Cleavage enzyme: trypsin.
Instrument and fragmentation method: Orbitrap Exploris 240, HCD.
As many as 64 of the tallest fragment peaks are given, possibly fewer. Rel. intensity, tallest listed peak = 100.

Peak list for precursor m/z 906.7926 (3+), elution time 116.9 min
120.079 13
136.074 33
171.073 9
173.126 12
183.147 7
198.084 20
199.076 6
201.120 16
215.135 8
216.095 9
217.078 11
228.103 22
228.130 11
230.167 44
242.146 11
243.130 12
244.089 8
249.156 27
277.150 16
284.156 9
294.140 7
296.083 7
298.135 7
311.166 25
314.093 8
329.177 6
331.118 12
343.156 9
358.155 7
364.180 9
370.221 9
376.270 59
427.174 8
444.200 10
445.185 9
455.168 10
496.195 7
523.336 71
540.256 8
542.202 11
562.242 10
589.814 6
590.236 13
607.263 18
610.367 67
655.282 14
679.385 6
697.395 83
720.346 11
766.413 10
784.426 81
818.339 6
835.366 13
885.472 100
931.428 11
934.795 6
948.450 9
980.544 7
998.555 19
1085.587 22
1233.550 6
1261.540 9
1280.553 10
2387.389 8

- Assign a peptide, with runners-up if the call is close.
  IYSENLDLEDSLLQSLTSSSFK[TMT6plex]
Match confidence: secure

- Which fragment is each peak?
  120.08  immonium F
136.07  immonium Y
173.13  internal SL-CO
198.08  internal QS-H2O
201.12  internal SL
215.14  internal LT
216.10  internal QS
217.08  internal SE
228.13  internal NL
230.17  intact tag
242.15  internal LQ
243.13  internal LE
244.09  internal EN
249.16  a2
277.15  b2
311.17  internal LQS-H2O
329.18  internal LQS
331.12  internal SEN
343.16  internal NLD
358.16  internal DLE
364.18  b3
376.27  y1
444.20  internal SENL
445.19  internal LEDS
523.34  y2
590.24  b5-NH3
607.26  b5
610.37  y3
679.39  y4-H2O
697.40  y4
720.35  b6
766.41  y5-H2O
784.43  y5
818.34  b7-NH3
835.37  b7
885.47  y6
931.43  b8-NH3
948.45  b8
980.54  y7-H2O
998.56  y7
1085.59  y8
1261.54  b11-H2O